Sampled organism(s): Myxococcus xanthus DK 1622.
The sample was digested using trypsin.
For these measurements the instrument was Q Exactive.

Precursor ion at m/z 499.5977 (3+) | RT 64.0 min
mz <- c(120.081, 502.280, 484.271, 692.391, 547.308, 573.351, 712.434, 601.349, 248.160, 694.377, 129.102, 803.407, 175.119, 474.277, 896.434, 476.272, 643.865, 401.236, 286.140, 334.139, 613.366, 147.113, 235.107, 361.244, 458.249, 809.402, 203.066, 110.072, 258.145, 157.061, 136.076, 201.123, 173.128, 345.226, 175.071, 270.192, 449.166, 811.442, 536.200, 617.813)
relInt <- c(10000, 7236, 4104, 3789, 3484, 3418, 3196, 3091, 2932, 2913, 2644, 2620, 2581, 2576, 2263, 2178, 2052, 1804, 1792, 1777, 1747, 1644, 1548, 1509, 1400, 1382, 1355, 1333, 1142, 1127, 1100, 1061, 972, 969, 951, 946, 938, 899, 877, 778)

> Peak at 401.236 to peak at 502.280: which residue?
Gap 101.044: threonine (T), residue mass 101.048.

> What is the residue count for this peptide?
It contains 13 residues.

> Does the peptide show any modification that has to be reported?
None to report.

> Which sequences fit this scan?
RLMTVSDFADITK [99%]

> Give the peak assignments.
120.081 is Imm-F, 129.102 is y1-H2O, 147.113 is y1, 173.128 is TV-CO internal, 175.071 is SD-CO internal, 201.123 is TV internal, 203.066 is SD internal, 248.160 is y2, 270.192 is b2, 334.139 is DFA internal, 361.244 is y3, 401.236 is b3, 449.166 is DFAD internal, 476.272 is y4, 484.271 is b4-H2O, 502.280 is b4, 547.308 is y5, 573.351 is a5, 601.349 is b5, 694.377 is y6, 803.407 is b7, 809.402 is y7, 896.434 is y8

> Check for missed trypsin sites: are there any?
Number missed: 1, directly after R1.

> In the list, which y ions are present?
y1, y2, y3, y4, y5, y6, y7 and y8.

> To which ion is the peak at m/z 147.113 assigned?
The peak at m/z 147.113 comes from y1, that is, the last residue (K), charge 1+.